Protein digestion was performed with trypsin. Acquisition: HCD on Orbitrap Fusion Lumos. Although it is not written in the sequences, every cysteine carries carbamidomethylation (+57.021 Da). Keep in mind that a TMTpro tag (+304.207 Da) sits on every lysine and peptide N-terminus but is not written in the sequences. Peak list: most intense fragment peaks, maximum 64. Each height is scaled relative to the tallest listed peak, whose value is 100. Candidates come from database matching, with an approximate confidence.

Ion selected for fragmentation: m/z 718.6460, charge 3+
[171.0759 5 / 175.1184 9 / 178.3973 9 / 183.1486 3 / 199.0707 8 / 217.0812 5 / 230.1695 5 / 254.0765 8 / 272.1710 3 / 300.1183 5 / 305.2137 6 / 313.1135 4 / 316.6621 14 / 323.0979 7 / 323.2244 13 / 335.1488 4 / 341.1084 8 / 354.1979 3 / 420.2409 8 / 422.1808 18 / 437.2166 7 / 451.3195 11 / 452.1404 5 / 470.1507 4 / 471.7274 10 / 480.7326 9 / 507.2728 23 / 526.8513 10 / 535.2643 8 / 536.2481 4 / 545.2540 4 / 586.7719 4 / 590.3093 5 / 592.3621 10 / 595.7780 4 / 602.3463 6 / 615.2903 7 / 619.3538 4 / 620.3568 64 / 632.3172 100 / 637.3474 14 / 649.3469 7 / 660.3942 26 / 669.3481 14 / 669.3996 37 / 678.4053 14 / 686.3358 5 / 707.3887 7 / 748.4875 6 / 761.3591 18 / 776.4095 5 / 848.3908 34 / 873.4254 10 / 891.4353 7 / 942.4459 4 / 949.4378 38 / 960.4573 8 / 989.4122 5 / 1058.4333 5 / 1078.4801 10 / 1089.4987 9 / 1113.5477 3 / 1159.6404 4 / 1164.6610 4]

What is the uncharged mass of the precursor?
2152.916 Da [(m/z − 1.00728) × 3].

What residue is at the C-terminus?
Arginine, R.

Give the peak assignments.
y1 at 175.1184, int SE-H2O at 199.0707, int SE at 217.0812, whole tag at 305.2137, y5++ at 316.6621, y2 at 335.1488, b1 at 420.2409, y3 at 422.1808, b2 at 507.2728, y4 at 535.2643, a3 at 592.3621, b3-H2O at 602.3463, y5-NH3 at 615.2903, b3 at 620.3568, y5 at 632.3172, b4 at 707.3887, y6 at 761.3591, b5-H3PO4 at 776.4095, y7 at 848.3908, b6-H3PO4 at 891.4353, y8 at 949.4378, b6 at 989.4122, b7-H2O at 1058.4333, y9 at 1078.4801

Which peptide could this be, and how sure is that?
DSISS[Phospho]DSETSEPLSCR
Chance of being right: 98%
Alternatives: none

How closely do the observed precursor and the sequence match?
The mass error is +0.3 ppm, as the calculated m/z is 718.6458.

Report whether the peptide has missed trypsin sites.
No missed cleavages.